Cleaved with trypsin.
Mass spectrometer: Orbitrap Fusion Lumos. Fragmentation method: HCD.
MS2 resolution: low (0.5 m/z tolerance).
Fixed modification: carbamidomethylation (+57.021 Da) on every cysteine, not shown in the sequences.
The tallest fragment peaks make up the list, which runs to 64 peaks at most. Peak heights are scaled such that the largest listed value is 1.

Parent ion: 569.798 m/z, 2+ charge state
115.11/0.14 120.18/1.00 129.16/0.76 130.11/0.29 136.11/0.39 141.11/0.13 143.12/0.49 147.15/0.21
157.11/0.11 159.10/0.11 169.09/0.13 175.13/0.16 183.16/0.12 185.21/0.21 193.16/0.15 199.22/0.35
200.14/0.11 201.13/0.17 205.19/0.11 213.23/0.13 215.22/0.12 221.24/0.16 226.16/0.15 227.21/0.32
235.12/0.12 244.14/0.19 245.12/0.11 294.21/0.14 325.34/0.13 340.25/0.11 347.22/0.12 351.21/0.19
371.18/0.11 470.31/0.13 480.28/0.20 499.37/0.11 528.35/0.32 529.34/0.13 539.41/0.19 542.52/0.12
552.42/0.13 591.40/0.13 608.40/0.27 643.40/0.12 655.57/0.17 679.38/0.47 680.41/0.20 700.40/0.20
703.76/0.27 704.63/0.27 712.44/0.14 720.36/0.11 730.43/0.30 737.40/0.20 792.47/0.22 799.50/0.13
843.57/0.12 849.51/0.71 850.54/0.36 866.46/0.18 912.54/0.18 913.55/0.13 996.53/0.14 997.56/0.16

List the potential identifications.
AAFGLAQEGFK
Confidence in the match: 99%

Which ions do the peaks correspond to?
m/z 147.15: y1
m/z 294.21: y2
m/z 351.21: y3
m/z 480.28: y4
m/z 608.40: y5
m/z 679.38: y6
m/z 340.25: y6²⁺
m/z 792.47: y7
m/z 849.51: y8
m/z 996.53: y9
m/z 143.12: b2
m/z 347.22: b4
m/z 129.16: y1-H2O
m/z 115.11: a2
m/z 120.18: F immonium
m/z 680.41: y6 iso1
m/z 850.54: y8 iso1

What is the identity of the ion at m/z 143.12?
m/z 143.12, ion b2, the first 2 residues (AA), charge 1+.

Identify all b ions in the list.
b2 and b4.